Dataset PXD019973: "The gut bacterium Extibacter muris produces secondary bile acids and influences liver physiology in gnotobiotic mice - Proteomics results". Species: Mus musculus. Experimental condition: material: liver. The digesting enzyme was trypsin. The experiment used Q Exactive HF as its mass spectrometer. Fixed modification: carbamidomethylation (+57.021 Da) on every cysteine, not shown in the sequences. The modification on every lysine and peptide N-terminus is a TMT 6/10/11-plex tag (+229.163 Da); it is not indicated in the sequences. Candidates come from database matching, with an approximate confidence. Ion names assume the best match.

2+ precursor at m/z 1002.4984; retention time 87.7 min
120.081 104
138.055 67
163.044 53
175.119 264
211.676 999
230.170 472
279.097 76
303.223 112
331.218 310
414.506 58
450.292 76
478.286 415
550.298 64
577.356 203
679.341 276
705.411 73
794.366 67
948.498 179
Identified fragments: 175.119 y_1 +R, 550.298 y_4 +FVE, 679.341 y_5 +E, 794.366 y_6 +D, 331.218 b_1 +T, 478.286 b_2 +F, 577.356 b_3 +V, 705.411 b_4 +Q, 948.498 b_6 +EN, 303.223 a_1, 450.292 a_2, 279.097 int. YD, 120.081 F immonium, 230.170 whole tag
ID: TFVQENVYDEFVER
Confidence: 0.99
Monoisotopic mass: 2002.9839 Da | Share of listed intensity explained: 70% | Bond coverage: 9 of 13 | Residues whose order the peaks leave open: E5-N6, V7-Y8, F11-E13